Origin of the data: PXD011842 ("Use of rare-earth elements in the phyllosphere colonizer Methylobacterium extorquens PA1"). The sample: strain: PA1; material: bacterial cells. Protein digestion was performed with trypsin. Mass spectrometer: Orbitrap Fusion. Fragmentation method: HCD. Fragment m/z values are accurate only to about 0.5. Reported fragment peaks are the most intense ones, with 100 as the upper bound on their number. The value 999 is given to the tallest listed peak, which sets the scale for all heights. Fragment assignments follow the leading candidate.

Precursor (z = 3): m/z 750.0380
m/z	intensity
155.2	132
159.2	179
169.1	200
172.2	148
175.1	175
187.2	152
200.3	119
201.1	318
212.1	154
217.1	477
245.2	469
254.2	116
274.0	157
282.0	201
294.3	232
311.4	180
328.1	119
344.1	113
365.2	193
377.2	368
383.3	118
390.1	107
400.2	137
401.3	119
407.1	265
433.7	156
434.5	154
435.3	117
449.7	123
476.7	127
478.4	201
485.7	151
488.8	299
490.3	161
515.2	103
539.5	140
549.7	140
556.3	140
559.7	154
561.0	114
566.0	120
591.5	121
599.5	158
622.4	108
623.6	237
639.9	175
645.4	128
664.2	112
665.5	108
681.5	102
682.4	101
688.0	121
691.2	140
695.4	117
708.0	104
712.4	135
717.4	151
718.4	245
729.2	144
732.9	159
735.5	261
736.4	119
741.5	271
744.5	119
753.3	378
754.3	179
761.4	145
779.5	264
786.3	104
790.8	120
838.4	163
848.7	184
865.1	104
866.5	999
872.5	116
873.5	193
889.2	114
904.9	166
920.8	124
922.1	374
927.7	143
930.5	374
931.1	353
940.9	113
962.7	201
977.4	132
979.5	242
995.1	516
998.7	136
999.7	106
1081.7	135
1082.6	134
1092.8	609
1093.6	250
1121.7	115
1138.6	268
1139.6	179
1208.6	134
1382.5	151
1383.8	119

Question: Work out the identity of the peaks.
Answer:
m/z 175.1: y1
m/z 407.1: y3
m/z 478.4: y4
m/z 779.5: y6
m/z 1081.7: y9
m/z 1138.6: y10
m/z 930.5: y17 2+
m/z 245.2: b2
m/z 753.3: b8
m/z 979.5: b10
m/z 490.3: b10 2+
m/z 761.4: y6-H2O
m/z 217.1: a2
m/z 735.5: b15 2+ or b8-H2O
m/z 866.5: y7 or b9
m/z 159.2: imm(W)
m/z 754.3: b8 isotope
m/z 1139.6: y10 isotope

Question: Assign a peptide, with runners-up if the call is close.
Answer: MLGSPPVAIIMGSQSDWATMR
Confidence in the match: 99%

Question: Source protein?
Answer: N5-carboxyaminoimidazole ribonucleotide mutase (purE, A0A2N9AT94), residues 6 to 26.

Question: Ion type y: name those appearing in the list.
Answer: y1, y3, y4, y6, y9, y10 and y17.

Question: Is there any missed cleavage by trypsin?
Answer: None present.